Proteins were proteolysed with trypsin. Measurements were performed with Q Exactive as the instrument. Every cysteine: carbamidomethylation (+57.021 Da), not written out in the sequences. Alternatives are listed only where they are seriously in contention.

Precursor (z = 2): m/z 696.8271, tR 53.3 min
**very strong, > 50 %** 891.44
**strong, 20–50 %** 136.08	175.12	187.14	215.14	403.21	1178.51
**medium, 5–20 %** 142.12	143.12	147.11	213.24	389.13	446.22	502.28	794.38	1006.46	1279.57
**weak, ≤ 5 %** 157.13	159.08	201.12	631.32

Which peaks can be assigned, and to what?
136.08 [Y immonium], 159.08 [int. TG], 175.12 [y(1)+], 187.14 [a(2)+], 215.14 [b(2)+], 389.13 [int. TGDD], 403.21 [y(3)+], 446.22 [y(7)++], 502.28 [y(4)+], 631.32 [y(5)+], 794.38 [y(6)+], 891.44 [y(7)+], 1006.46 [y(8)+], 1178.51 [y(10)+], 1279.57 [y(11)+]

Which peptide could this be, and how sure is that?
ITGDDPYEVPMR - 99%

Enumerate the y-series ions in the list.
y1, y3, y4, y5, y6, y7, y8, y10 and y11.

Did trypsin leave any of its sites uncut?
No missed cleavages.